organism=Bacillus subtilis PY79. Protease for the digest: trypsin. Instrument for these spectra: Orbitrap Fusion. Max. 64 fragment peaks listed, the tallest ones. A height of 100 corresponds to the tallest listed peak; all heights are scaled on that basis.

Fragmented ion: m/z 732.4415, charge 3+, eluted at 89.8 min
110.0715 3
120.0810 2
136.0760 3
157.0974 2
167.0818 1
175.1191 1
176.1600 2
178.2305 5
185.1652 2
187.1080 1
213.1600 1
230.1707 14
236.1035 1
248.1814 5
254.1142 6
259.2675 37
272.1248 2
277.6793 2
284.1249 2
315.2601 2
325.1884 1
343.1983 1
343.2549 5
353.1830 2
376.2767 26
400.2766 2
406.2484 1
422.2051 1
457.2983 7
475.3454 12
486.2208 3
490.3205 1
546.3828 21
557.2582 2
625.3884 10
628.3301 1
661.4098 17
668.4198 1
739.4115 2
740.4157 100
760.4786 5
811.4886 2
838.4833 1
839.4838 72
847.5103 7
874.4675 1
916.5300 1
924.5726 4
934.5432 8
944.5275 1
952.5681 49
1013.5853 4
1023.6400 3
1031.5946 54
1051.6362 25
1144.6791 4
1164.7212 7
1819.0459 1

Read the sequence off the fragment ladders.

The precursor appears at m/z 732.4415 with charge 3+; its neutral mass is 2194.303 Da.

y-ion series, C-terminus onward, starting at 19.018 (water plus a proton):
y1 376.2767: +357.2589 = K(+229.16)
y2 475.3454: +99.0687 = V
y3 546.3828: +71.0374 = A
y4 661.4098: +115.0270 = D
y5 760.4786: +99.0688 = V
y6 847.5103: +87.0317 = S
y7 934.5432: +87.0329 = S
y8 1031.5946: +97.0514 = P
y9 1144.6791: +113.0845 = L/I
MH+ exceeds the last y ion by 1050.63, corresponding to a gap, not read here

b ions, from the N-terminus, starting at a proton (1.007):
b1 343.2549: +342.2476 = L/I with the terminal +229.16
b2 400.2766: +57.0217 = G
b3 457.2983: +57.0217 = G
b5 625.3884: +168.0901 = a gap that may be A + P (this step gives no order)
b6 740.4157: +115.0273 = D
b7 839.4838: +99.0681 = V
b8 952.5681: +113.0843 = L/I
b9 1051.6362: +99.0681 = V
b10 1164.7212: +113.0850 = L/I

Sequence with mass gaps: [TMT6plex]-LGG<gap 168.0901>DVLVLPSSVDAVK[TMT6plex]. Read L as L or I.

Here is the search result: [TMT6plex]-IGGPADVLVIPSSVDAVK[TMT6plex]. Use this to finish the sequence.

- PA: calculated 168.090, observed 168.0901
Its calculated mass is 2194.298 Da, and the precursor gives 2194.303.

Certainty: 99%
Peak annotations: 185.1652 int VL-CO; 187.1080 int SV; 213.1600 int VL; 230.1707 whole tag; 254.1142 int PSS-H2O; 272.1248 int PSS; 284.1249 int PAD; 315.2601 a1; 343.2549 b1; 376.2767 y1; 400.2766 b2; 457.2983 b3; 475.3454 y2; 486.2208 int PSSVD; 546.3828 y3; 557.2582 int PSSVDA; 625.3884 b5; 661.4098 y4; 740.4157 b6; 760.4786 y5; 811.4886 a7; 839.4838 b7; 847.5103 y6; 916.5300 y7-H2O; 924.5726 a8; 934.5432 y7; 952.5681 b8; 1013.5853 y8-H2O; 1023.6400 a9; 1031.5946 y8; 1051.6362 b9; 1144.6791 y9; 1164.7212 b10